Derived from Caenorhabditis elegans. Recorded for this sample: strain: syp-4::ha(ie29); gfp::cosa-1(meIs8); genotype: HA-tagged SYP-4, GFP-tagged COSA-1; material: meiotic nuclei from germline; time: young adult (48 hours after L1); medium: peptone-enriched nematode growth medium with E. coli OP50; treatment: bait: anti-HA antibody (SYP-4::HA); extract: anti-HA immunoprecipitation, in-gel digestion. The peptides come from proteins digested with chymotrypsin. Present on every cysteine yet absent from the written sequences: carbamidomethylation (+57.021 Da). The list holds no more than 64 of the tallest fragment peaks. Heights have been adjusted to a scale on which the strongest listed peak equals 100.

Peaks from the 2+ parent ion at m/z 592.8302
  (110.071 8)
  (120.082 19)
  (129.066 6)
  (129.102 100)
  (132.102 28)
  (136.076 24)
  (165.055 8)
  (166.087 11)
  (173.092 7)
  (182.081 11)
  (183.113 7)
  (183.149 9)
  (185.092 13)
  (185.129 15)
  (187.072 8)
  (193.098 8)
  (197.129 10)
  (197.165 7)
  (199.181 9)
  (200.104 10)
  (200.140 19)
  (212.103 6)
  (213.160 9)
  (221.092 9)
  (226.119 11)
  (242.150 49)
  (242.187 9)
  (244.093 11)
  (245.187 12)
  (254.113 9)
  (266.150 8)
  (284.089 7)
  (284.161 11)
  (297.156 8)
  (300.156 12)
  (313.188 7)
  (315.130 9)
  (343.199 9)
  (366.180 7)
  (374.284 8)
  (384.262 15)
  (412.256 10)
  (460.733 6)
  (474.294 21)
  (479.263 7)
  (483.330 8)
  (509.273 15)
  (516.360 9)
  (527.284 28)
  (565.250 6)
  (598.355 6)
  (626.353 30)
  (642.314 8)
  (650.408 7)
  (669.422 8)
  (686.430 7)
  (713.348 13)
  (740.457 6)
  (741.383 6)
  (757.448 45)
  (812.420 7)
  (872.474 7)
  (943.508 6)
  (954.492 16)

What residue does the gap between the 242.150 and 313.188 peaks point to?
The observed gap, 71.038, agrees with the residue mass of alanine (A), 71.037.

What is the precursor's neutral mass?
With 1.00728 as the proton mass, (m/z − 1.00728) × 2 = 1183.646 Da.

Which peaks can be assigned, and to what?
* 129.066 = b2+
* 132.102 = y1+
* 213.160 = y2-H2O+
* 242.150 = b3+
* 266.150 = internal PSV-H2O
* 284.161 = internal PSV
* 300.156 = internal IAD
* 313.188 = b4+
* 343.199 = internal VKD
* 412.256 = internal PSVK
* 474.294 = y4+
* 527.284 = b11++
* 626.353 = internal PSVKDV
* 757.448 = y7+
* 872.474 = y8+
* 943.508 = y9+
* 954.492 = b10+

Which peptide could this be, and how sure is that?
* GAIADPSVKDVL: 0.99